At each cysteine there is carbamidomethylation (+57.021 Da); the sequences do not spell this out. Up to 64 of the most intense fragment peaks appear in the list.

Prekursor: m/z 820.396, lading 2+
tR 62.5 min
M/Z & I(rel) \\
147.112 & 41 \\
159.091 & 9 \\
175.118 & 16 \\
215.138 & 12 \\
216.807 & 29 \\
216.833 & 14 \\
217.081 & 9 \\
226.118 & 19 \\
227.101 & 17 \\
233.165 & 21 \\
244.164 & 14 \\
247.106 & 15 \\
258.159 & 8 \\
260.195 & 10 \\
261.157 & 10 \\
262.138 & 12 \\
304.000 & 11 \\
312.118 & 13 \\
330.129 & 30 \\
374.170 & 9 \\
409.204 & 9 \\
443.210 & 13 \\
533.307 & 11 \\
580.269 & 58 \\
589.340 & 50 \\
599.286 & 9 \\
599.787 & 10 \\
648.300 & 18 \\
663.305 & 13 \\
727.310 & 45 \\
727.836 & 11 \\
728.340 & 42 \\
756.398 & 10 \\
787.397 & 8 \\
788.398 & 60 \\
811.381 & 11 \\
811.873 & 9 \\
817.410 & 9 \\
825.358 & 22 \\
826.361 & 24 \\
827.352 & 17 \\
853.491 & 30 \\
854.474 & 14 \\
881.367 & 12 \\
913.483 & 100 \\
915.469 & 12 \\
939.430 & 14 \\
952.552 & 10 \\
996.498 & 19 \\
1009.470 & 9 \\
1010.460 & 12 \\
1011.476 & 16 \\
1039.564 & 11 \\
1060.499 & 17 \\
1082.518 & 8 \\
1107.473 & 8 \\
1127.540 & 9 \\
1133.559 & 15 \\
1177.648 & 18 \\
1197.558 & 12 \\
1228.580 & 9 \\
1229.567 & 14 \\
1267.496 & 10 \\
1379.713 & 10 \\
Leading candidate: (ac)-ASEIHM(ox)PGPECLIK
Probability correct: 99%
Matched intensity: 37%
Backbone bonds with an ion: 9 of 13
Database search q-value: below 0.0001
Neutral mass: 1638.777 Da
Explained peaks:
ion	m/z
y1	147.112
y2	260.195
b3-H2O	312.118
b3	330.129
b4	443.210
y4	533.307
b5	580.269
y10 2+	599.286
y10 2+ iso1	599.787
b6-CH4SO	663.305
b6	727.310
precursor-H2O 2+	811.381
precursor-NH3 2+	811.873
b8	881.367
y8	913.483
y9	1060.499
b10	1107.473
y10	1197.558
b11	1267.496

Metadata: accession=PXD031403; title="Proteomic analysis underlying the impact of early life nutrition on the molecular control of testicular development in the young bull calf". Sample from Bos taurus. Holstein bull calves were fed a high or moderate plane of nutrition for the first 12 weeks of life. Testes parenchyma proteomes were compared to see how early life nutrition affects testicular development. Sample conditions: material: testes parenchyma. The proteins underwent trypsin digestion. Acquisition: HCD on Q Exactive.